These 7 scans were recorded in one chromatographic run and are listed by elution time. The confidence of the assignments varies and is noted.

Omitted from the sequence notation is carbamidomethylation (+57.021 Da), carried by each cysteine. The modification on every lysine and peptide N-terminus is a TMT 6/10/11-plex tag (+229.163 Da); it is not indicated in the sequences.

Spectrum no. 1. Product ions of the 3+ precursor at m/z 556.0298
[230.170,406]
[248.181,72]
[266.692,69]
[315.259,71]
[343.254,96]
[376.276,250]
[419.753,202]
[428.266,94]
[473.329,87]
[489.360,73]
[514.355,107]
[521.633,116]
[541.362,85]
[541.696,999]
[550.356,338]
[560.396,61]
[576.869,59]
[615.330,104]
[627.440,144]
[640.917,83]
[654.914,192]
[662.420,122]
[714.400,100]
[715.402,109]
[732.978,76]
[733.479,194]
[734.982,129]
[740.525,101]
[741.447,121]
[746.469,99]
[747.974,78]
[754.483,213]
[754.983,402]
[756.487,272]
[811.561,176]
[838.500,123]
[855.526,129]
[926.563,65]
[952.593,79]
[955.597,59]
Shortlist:
1. ALGREVALLHK with an M+1 precursor (0.35)
2. anything else (0.65)
Peak annotations: whole tag at 230.170 | y1 at 376.276 | b6-NH3^2 at 419.753 | b6^2 at 428.266 | b9^2 at 576.869 | b6-NH3 at 838.500 | b6 at 855.526 | b7 at 926.563

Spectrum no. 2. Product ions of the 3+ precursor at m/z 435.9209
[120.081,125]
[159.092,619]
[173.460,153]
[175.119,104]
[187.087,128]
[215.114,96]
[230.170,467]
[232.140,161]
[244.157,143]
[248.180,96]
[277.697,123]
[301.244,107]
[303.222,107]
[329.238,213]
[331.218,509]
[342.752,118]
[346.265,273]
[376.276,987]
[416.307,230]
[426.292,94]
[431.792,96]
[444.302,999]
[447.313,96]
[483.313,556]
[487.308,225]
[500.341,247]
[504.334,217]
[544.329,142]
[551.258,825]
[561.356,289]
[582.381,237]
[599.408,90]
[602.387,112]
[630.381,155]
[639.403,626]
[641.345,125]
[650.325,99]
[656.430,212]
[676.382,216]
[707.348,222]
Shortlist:
1. TLWN[+0.9840]GQK (0.90)
Chemical formula: C54[13C]8H98N12[15N]2O16
Protein match: Adenylyl cyclase-associated protein 1 (CAP1, Q01518)
Taxon: Homo sapiens
Peak annotations: imm. W at 159.092 | whole tag at 230.170 | y2-NH3^2 at 244.157 | a1 at 303.222 | b1 at 331.218 | y1 at 376.276 | a2 at 416.307 | b2-H2O at 426.292 | b2 at 444.302 | y2-NH3 at 487.308 | y2 at 504.334 | y3-NH3 at 544.329 | y3 at 561.356 | a3 at 602.387 | b3 at 630.381 | y4 at 676.382

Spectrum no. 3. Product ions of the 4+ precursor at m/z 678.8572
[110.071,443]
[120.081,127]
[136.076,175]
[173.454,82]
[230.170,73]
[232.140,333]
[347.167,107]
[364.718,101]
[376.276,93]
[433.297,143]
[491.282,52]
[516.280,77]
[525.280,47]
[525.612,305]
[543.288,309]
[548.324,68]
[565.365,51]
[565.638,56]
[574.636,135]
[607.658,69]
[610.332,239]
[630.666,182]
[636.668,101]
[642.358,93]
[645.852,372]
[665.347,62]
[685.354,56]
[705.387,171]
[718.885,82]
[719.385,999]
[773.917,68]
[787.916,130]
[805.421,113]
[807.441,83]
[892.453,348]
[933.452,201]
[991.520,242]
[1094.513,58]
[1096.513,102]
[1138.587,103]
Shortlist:
1. TSAKEEDAFHFVSYVPVN[+0.9840]GR (0.98)
Chemical formula: C117[13C]8H188N28[15N]2O37
Protein match: Ubiquitin carboxyl-terminal hydrolase isozyme L5 (UCHL5, Q9Y5K5)
Taxon: Homo sapiens
Peak annotations: imm. H at 110.071 | imm. F at 120.081 | imm. Y at 136.076 | whole tag at 230.170 | y2 at 232.140 | y3 at 347.167 | b10^3 at 525.612 | y5 at 543.288 | b11^3 at 574.636 | b12^3 at 607.658 | b7^2 at 610.332 | b13^3 at 636.668 | y6 at 642.358 | b8^2 at 645.852 | b9^2 at 719.385 | b10^2 at 787.916 | y7 at 805.421 | y8 at 892.453 | y9 at 991.520 | y10 at 1138.587

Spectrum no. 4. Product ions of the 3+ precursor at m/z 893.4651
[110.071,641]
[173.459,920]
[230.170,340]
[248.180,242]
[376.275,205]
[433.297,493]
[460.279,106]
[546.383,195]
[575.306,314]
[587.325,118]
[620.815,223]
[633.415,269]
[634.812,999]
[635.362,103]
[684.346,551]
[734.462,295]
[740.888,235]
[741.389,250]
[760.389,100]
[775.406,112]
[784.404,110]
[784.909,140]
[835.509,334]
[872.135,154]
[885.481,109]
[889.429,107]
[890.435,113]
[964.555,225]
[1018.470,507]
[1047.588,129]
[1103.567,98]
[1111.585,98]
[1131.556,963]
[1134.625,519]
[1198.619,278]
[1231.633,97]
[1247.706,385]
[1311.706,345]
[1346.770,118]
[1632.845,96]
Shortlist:
1. MVN[+0.9840]GQEELHVISM[+15.9949]ETTSIGK (0.98)
Chemical formula: C108[13C]8H194N26[15N]2O39S2
Protein match: Protein-glutamine gamma-glutamyltransferase 4 (TGM4, P49221)
Taxon: Homo sapiens
Peak annotations: imm. H at 110.071 | whole tag at 230.170 | y1 at 376.275 | y2 at 433.297 | b2 at 460.279 | y3 at 546.383 | b3 at 575.306 | y4 at 633.415 | b9^2 at 634.812 | b10^2 at 684.346 | y5 at 734.462 | b11^2 at 740.888 | b11^2 iso1 at 741.389 | b5 at 760.389 | b12^2 at 784.404 | b12^2 iso1 at 784.909 | y6 at 835.509 | parent-CH4SO^3 at 872.135 | b6 at 889.429 | b6 iso1 at 890.435 | y7 at 964.555 | b7 at 1018.470 | y8-CH4SO at 1047.588 | a8 at 1103.567 | y8 at 1111.585 | b8 at 1131.556 | y9-CH4SO at 1134.625 | y9 at 1198.619 | y10-CH4SO at 1247.706 | y10 at 1311.706 | y11-CH4SO at 1346.770

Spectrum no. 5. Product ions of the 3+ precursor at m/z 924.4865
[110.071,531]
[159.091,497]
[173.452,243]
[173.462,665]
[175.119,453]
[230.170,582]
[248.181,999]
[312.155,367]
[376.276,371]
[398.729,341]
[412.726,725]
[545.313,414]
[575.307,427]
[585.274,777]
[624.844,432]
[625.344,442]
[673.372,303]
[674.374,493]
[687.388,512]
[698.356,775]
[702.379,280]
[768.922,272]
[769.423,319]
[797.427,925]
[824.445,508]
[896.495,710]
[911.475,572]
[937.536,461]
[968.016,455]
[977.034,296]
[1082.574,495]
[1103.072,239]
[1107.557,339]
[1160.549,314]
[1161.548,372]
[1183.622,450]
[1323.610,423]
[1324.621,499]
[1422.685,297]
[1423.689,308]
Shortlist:
1. SLQEHLPDVVVYNAGTDILEGDR with an M+2 precursor (0.99)
Chemical formula: C118[13C]4H194N31[15N]O41
Protein match: Histone deacetylase 11 (HDAC11, Q96DB2)
Taxon: Homo sapiens
Peak annotations: imm. H at 110.071 | y1 at 175.119 | whole tag at 230.170 | int. PDV at 312.155 | b5^2 at 412.726 | b8^2 at 575.307 | b9^2 at 624.844 | b9^2 iso1 at 625.344 | b10^2 at 674.374 | b4 at 687.388 | y6 at 702.379 | b5 at 824.445 | b6 at 937.536 | b16-H2O^2 at 968.016 | b18-NH3^2 at 1082.574 | y11 at 1160.549 | y11 iso1 at 1161.548 | y12 at 1323.610 | y12 iso1 at 1324.621 | y13 at 1422.685 | y13 iso1 at 1423.689

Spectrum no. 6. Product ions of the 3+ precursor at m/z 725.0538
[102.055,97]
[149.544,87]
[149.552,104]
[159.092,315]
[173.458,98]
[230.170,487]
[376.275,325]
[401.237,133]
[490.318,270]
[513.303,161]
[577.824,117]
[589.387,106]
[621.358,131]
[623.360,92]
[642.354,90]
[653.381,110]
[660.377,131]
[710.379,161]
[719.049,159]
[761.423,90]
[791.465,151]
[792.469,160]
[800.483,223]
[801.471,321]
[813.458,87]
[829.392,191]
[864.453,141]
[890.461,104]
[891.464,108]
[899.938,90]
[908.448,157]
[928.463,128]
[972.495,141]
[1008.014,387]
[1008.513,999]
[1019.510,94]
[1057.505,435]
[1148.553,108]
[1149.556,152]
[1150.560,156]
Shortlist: not identified

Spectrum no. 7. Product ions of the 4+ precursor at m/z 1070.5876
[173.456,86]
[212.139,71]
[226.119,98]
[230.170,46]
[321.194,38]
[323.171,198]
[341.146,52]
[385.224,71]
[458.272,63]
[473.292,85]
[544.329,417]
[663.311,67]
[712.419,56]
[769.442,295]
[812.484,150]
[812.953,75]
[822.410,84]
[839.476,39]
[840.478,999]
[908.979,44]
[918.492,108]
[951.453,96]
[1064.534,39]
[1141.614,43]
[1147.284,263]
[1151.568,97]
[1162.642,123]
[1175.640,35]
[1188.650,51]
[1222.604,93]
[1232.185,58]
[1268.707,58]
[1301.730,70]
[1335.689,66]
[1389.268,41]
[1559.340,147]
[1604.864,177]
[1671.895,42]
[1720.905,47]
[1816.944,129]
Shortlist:
1. ATAAPAGAPPQPQDLEFTKLPN[+0.9840]GLVIASLENYSPVSR (0.98)
Chemical formula: C187[13C]8H310N46[15N]2O59
Protein match: Cytochrome b-c1 complex subunit 2, mitochondrial (UQCRC2, P22695)
Taxon: Homo sapiens
Peak annotations: int. PQ at 226.119 | whole tag at 230.170 | int. PPQ at 323.171 | int. PQD at 341.146 | y4 at 458.272 | b3 at 473.292 | b4 at 544.329 | int. PPQPQD at 663.311 | b6 at 712.419 | b7 at 769.442 | a8 at 812.484 | y7 at 822.410 | b8 at 840.478 | y17^2 at 908.979 | y8 at 951.453 | y9 at 1064.534 | y29^3 at 1147.284 | y10 at 1151.568 | b11 at 1162.642 | b19^2 at 1175.640 | y11 at 1222.604 | b20^2 at 1232.185 | y12 at 1335.689 | y23^2 at 1389.268 | y26^2 at 1559.340 | y15 at 1604.864 | y28^2 at 1671.895 | y17 at 1816.944

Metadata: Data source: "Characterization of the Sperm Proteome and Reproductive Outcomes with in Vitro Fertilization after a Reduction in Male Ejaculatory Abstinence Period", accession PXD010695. The sample derives from Homo sapiens. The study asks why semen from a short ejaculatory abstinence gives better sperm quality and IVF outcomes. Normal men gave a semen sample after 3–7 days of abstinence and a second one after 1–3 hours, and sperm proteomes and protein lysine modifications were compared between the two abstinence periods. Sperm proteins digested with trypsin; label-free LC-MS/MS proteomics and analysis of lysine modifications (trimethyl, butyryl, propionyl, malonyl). The sample: material: sperm from semen; clinical group: normal. Digest: trypsin. MS/MS on Orbitrap Fusion, fragmentation by HCD.